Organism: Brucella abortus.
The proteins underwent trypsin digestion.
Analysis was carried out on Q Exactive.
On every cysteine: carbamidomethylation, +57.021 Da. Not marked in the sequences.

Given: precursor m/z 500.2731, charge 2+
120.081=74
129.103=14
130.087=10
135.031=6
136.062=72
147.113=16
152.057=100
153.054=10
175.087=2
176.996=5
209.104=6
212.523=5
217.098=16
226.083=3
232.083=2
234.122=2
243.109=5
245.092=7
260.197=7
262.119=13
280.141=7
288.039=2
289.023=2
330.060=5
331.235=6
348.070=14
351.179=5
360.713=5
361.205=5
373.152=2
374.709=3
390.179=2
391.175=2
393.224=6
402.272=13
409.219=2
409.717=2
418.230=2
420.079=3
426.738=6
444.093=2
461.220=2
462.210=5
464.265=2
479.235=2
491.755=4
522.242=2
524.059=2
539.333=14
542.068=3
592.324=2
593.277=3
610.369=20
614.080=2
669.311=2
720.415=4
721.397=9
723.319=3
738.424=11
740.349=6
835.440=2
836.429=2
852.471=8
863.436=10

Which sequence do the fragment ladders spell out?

Taking the precursor at m/z 500.2731 with its charge of 2+, we get a neutral mass of 998.532 Da.

The y ions, taken from the C-terminus, build up from water plus a proton (19.018):
y1 147.113: +128.095 = K
y2 260.197: +113.084 = L/I
y3 331.235: +71.038 = A
y4 402.272: +71.037 = A
y5 539.333: +137.061 = H
y6 610.369: +71.036 = A
y7 738.424: +128.055 = Q
y8 852.471: +114.047 = N
Final y -> MH+: 147.07 = F

b series (read from the N-terminus; start 1.007, a proton):
b2 262.119: +261.112 = a gap that could be F + N
b3 390.179: +128.060 = Q
b4 461.220: +71.041 = A
b6 669.311: +208.091 = a gap that could be A + H
b7 740.349: +71.038 = A
MH+ less water exceeds the last b ion by 241.18, corresponding to a gap that could be K + L/I

Peptide match FNQAHAALK; calc. mass 998.530 Da. Telling L from I takes more than these masses.

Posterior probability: 99%
Ion assignments: 120.08 = imm. F, 610.37 = y6, 147.11 = y1, 539.33 = y5, 129.10 = y1-H2O, 262.12 = b2, 402.27 = y4, 738.42 = y7, 130.09 = y1-NH3, 721.40 = y7-NH3, 852.47 = y8, 245.09 = b2-NH3, 280.14 = internal AHA, 260.20 = y2, 209.10 = internal AH, 740.35 = b7, 331.24 = y3, 393.22 = internal HAAL, 426.74 = y8 2+, 361.21 = y7-NH3 2+, 351.18 = internal AHAA, 243.11 = internal NQ, 491.76 = prec-NH3 2+, 723.32 = b7-NH3, 835.44 = y8-NH3, 390.18 = b3, 234.12 = a2, 461.22 = b4, 669.31 = b6, 418.23 = y8-NH3 2+, 373.15 = b3-NH3